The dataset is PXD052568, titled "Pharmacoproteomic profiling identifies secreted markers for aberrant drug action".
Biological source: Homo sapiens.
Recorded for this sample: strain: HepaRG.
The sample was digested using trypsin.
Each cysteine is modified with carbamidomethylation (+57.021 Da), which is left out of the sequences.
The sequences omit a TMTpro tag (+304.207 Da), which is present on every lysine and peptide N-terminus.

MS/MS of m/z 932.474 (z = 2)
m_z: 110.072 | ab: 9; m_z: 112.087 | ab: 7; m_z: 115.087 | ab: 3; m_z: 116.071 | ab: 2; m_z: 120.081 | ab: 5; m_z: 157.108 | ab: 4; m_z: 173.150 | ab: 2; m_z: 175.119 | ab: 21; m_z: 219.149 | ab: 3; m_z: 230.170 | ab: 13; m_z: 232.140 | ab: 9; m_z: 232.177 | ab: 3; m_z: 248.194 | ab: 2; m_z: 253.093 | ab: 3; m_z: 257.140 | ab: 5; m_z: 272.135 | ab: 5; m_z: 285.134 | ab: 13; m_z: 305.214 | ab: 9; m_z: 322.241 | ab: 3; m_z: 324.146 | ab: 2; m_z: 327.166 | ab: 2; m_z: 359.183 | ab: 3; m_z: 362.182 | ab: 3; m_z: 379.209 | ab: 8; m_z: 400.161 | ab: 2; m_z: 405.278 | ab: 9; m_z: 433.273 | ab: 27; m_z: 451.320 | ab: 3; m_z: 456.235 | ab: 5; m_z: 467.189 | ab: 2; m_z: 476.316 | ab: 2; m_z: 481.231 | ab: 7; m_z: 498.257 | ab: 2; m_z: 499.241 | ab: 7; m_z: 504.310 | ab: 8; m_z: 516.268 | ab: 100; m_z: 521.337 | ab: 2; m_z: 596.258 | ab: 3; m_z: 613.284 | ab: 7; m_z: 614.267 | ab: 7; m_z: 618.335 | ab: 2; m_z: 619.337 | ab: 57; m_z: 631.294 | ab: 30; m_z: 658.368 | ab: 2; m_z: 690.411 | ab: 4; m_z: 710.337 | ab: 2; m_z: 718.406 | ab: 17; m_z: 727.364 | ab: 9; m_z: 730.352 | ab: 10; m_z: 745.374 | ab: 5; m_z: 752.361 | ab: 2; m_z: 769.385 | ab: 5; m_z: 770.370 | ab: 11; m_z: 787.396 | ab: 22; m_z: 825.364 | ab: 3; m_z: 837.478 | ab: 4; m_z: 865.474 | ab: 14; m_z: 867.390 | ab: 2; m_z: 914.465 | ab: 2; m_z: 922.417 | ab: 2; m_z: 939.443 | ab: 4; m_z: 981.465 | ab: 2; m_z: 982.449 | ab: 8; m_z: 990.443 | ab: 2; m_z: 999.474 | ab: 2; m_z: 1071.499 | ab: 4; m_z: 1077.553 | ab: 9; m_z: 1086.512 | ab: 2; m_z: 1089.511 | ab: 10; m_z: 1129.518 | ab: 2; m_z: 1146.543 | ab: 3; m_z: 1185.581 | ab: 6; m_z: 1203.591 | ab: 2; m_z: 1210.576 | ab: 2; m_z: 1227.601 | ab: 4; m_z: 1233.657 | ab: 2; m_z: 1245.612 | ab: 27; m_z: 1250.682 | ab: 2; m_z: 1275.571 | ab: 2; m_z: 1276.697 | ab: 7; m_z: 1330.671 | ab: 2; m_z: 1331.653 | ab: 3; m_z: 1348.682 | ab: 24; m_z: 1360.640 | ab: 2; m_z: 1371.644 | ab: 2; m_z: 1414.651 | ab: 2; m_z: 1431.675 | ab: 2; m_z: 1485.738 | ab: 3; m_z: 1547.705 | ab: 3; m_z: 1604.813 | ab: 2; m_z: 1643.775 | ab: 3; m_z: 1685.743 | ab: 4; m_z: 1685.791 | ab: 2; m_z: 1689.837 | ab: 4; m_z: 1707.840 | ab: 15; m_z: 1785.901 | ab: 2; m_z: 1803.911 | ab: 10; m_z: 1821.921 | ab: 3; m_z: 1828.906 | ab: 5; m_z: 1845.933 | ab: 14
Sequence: QADVFPDRDHFGR (confident, 99%)
PTMs: only the fixed ones
Theoretical neutral mass: 1862.9348 Da
Matched intensity: 72%
Cleavages seen: 11 of 12
Protein: Methylcrotonoyl-CoA carboxylase beta chain, mitochondrial (MCCC2, Q9HCC0)
Order taken from the database: P6-D7
Labelled peaks: 110.072 (immonium H) | 112.087 (immonium R-NH3) | 120.081 (immonium F) | 157.108 (y1-H2O) | 175.119 (y1) | 232.140 (y2) | 253.093 (DH internal) | 257.140 (HF-CO internal) | 272.135 (DR internal) | 285.134 (HF internal) | 305.214 (tag ion) | 362.182 (y3-NH3) | 379.209 (y3) | 400.161 (DHF internal) | 405.278 (a1) | 433.273 (b1) | 476.316 (a2) | 498.257 (y4-H2O) | 499.241 (y4-NH3) | 504.310 (b2) | 516.268 (y4) | 613.284 (y5-H2O) | 614.267 (y5-NH3) | 619.337 (b3) | 631.294 (y5) | 690.411 (a4) | 718.406 (b4) | 769.385 (y6-H2O) | 770.370 (y6-NH3) | 787.396 (y6) | 837.478 (a5) | 865.474 (b5) | 981.465 (y8-H2O) | 982.449 (y8-NH3) | 999.474 (y8) | 1077.553 (b7) | 1129.518 (y9-NH3) | 1146.543 (y9) | 1227.601 (y10-H2O) | 1233.657 (b8) | 1245.612 (y10) | 1330.671 (b9-H2O) | 1331.653 (b9-NH3) | 1348.682 (b9) | 1360.640 (y11) | 1414.651 (y12-NH3) | 1431.675 (y12) | 1485.738 (b10) | 1689.837 (b12)